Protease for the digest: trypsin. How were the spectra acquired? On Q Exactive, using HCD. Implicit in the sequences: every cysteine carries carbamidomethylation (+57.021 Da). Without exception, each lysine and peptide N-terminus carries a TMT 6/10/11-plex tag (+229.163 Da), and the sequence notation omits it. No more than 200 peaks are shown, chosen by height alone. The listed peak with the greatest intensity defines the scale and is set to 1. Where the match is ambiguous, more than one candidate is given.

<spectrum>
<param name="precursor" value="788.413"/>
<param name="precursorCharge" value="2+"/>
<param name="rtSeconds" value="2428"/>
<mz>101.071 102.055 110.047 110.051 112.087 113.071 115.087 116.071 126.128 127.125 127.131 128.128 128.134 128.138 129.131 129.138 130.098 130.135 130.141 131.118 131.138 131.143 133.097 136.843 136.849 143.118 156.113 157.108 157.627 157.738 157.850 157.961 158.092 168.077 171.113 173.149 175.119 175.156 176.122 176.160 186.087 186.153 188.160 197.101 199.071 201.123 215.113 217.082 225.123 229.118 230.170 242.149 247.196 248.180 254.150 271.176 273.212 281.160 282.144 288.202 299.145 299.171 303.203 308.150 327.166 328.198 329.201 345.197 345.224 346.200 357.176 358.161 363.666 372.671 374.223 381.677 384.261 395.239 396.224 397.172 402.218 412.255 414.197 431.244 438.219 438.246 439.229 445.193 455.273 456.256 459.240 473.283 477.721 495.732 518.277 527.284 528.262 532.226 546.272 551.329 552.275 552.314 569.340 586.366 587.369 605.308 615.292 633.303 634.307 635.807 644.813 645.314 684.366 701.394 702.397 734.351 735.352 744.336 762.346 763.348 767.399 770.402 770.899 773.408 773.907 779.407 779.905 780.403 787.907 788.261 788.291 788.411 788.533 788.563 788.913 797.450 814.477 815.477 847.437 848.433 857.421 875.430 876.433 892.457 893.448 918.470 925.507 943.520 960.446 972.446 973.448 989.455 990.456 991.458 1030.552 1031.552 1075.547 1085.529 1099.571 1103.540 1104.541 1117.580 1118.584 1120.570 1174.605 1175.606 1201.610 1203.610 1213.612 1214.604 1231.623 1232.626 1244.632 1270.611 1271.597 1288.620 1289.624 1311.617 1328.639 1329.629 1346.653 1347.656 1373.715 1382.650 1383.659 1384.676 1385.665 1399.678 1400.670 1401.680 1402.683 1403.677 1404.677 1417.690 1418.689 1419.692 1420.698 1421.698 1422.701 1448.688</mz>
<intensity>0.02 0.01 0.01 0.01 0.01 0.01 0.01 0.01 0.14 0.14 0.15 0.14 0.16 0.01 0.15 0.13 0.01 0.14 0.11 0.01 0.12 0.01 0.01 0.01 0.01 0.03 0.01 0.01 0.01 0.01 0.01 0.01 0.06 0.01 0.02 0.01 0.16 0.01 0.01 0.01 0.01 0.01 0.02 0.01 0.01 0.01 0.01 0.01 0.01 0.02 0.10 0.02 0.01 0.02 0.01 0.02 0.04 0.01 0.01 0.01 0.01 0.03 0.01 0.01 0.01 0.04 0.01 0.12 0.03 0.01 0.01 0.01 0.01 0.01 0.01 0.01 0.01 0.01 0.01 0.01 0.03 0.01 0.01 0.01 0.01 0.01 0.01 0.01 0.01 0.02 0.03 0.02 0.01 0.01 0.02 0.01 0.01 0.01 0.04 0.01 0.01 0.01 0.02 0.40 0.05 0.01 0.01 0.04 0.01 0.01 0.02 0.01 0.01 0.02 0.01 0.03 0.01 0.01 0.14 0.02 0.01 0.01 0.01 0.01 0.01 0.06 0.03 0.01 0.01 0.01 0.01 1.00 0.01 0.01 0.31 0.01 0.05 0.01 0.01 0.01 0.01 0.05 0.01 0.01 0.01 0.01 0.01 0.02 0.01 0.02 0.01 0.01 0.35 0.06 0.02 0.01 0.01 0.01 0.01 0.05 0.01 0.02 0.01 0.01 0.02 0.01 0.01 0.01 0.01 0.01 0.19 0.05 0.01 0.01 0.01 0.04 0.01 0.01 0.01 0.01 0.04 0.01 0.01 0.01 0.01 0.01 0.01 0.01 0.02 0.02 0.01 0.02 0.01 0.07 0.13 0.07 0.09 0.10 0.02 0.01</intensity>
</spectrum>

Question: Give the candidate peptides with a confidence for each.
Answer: N[+0.9840]GGSSELDLQGIR
Probability: 0.99

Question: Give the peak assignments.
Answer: imm Q = 101.071 | imm E = 102.055 | imm R-NH3 = 112.087 | tag reporter = 126.128 | tag reporter = 127.125 | tag reporter = 127.131 | tag reporter = 128.128 | tag reporter = 128.134 | tag reporter = 128.138 | tag reporter = 129.131 | tag reporter = 129.138 | tag reporter = 130.135 | tag reporter = 130.141 | tag reporter = 131.138 | tag reporter = 131.143 | GI-CO internal = 143.118 | y1-H2O = 157.108 | y1-NH3 = 158.092 | GI internal = 171.113 | y1 = 175.119 | y1 13C = 176.122 | QG internal = 186.087 | SE-H2O internal = 199.071 | LD-CO internal = 201.123 | SE internal = 217.082 | LD internal = 229.118 | tag ion = 230.170 | LQ internal = 242.149 | y2-NH3 = 271.176 | y2 = 288.202 | LQG internal = 299.171 | y3-NH3 = 328.198 | y3-NH3 13C = 329.201 | b1 = 345.197 | y3 = 345.224 | b1 13C = 346.200 | DLQ internal = 357.176 | ELD internal = 358.161 | a2 = 374.223 | b2 = 402.218 | LQGI internal = 412.255 | DLQG internal = 414.197 | a3 = 431.244 | SELD internal = 445.193 | y4-H2O = 455.273 | y4-NH3 = 456.256 | b3 = 459.240 | y4 = 473.283 | a4 = 518.277 | b4-H2O = 528.262 | b4 = 546.272 | y5-NH3 = 569.340 | y5 = 586.366 | y5 13C = 587.369 | a5 = 605.308 | b5-H2O = 615.292 | b5 = 633.303 | b5 13C = 634.307 | y6-NH3 = 684.366 | y6 = 701.394 | y6 13C = 702.397 | a6 = 734.351 | a6 13C = 735.352 | b6-H2O = 744.336 | b6 = 762.346 | b6 13C = 763.348 | precursor-H2O^2+ = 779.407 | precursor-H2O^2+ 13C = 779.905 | precursor-H2O^2+ 13C2 = 780.403 | precursor^2+ = 788.411 | precursor^2+ 13C = 788.913 | y7-NH3 = 797.450 | y7 = 814.477 | y7 13C = 815.477 | a7 = 847.437 | a7 13C = 848.433 | b7-H2O = 857.421 | b7 = 875.430 | b7 13C = 876.433 | y8-H2O = 925.507 | y8 = 943.520 | b8-H2O = 972.446 | b8-H2O 13C = 973.448 | b8 = 990.456 | b8 13C = 991.458 | y9 = 1030.552 | y9 13C = 1031.552 | a9 = 1075.547 | b9-H2O = 1085.529 | y10-H2O = 1099.571 | b9 = 1103.540 | b9 13C = 1104.541 | y10 = 1117.580 | y10 13C = 1118.584 | y11 = 1174.605 | y11 13C = 1175.606 | b11-H2O = 1270.611 | b11-NH3 = 1271.597 | b11 = 1288.620 | b11 13C = 1289.624

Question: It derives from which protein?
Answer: Canopy FGF signaling regulator 2 (Cnpy2, F7F9V5), residues 112 to 124.

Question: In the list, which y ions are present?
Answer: y1, y2, y3, y4, y5, y6, y7, y8, y9, y10 and y11.

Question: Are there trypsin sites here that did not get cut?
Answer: It has none.